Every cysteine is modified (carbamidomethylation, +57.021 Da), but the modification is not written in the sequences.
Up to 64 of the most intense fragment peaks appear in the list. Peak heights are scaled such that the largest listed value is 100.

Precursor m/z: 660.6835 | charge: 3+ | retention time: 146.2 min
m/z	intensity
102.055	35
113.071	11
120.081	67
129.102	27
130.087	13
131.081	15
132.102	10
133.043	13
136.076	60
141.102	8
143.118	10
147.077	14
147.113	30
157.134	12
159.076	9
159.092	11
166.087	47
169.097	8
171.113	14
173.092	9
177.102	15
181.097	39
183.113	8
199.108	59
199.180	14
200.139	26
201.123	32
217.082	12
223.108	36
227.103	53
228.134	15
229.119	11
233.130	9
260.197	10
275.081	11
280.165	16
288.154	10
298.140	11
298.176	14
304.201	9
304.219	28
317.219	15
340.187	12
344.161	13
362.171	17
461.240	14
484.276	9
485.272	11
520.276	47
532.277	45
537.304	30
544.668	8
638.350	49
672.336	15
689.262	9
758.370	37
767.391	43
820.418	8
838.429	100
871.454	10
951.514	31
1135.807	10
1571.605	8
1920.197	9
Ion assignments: 147.113 -> y1, 260.197 -> y2, 317.219 -> y3, 537.304 -> y5, 638.350 -> y6, 767.391 -> y7, 838.429 -> y8, 951.514 -> y9, 159.076 -> b2, 129.102 -> y1-H2O, 130.087 -> y1-NH3, 520.276 -> y5-NH3, 820.418 -> y8-H2O, 672.336 -> b7-H2O, 131.081 -> a2, 228.134 -> a3, 298.140 -> int(APE), 340.187 -> int(PEI), 344.161 -> int(PTY-H2O), 362.171 -> int(PTY), 461.240 -> int(PTYV), 532.277 -> int(PTYVA), 102.055 -> imm. E, 136.076 -> imm. Y
Candidate: GTPTYVAPEIIAETGYGLK
Conf.: confident
Other candidates: none found
Precursor error: +1.8 ppm
Bond coverage: 9 of 18
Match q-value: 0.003
Termini: one end was not made by the enzyme
Residues the ladder does not order: G1-T2, P3-I10, G15-Y16

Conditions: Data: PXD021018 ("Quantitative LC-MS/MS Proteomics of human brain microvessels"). The sample under study is from Homo sapiens. Label-free quantitative proteomics of microvessels isolated from human brain samples to measure drug-metabolizing enzymes, transporters and other proteins for use in physiologically based pharmacokinetic models. The samples are individual donor brains. Peptides were generated by digestion with trypsin. These are HCD spectra acquired on Q Exactive HF.